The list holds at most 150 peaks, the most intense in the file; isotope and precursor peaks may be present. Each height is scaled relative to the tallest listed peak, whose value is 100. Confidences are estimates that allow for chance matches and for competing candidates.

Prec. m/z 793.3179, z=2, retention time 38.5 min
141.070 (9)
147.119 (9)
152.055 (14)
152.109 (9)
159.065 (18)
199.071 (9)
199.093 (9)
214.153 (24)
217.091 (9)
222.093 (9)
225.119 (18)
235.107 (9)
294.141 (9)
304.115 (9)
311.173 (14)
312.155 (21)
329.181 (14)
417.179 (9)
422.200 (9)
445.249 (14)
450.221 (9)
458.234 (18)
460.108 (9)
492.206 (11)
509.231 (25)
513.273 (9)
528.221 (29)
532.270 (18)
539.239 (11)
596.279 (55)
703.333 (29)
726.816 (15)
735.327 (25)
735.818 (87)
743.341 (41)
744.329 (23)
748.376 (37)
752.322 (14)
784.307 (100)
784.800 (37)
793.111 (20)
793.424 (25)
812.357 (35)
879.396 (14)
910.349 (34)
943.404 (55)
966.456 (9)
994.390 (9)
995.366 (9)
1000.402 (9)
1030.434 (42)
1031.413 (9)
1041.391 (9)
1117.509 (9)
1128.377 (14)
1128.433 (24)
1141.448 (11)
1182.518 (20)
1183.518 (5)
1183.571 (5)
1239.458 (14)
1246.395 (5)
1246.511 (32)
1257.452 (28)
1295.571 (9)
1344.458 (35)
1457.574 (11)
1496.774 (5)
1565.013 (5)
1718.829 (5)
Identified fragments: y(1) at 147.119; y(2) at 294.141; y(3) at 422.200; y(4) at 509.231; y(5) at 596.279; y(6) at 743.341; y(7) at 910.349; y(8) at 1041.391; y(9) at 1128.433; y(10) at 1257.452; y(11) at 1344.458; y(12) at 1457.574; b(3) at 329.181; b(4) at 458.234; y(4)-NH3 at 492.206; y(5)-CH4SO at 532.270; y(7)-H3PO4 at 812.357; y(8)-H3PO4 at 943.404; y(9)-H3PO4 at 1030.434; y(10)-H2O at 1239.458; y(11)-H3PO4 at 1246.511; b(2)-NH3 at 225.119; b(3)-H2O at 311.173; b(3)-NH3 at 312.155; b(5)-NH3 at 528.221; a(2) at 214.153; p-H3PO4++ at 744.329; p-H2O++ at 784.307; internal FS at 235.107; internal SES at 304.115; p-H2O++ iso1 at 784.800
Peptide matches:
  QLSESMS(ph)FSSQM(ox)K (prob. 0.99)
Modifications: phosphorylation on S7 and oxidation on M12; Chemical formula: C61H101N16O27PS2; Mass error: +0.7 ppm; Backbone bonds with an ion: 12 of 12; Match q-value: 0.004; Neutral mass: 1584.621 Da; Peptide ends: one end was not made by the enzyme; Stretches of unproven order: none

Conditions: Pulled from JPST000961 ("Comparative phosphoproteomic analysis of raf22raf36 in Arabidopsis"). Sample from Arabidopsis thaliana. The study examines how the Raf-like kinases Raf36 and Raf22, which act downstream of SnRK2 kinases, shape abscisic acid (ABA) signalling in Arabidopsis. Phosphoproteomes of wild-type and raf22raf36-1 double mutant plants were compared to find proteins phosphorylated downstream of these kinases. The sample was digested using trypsin. Instrument of acquisition: TripleTOF 5600.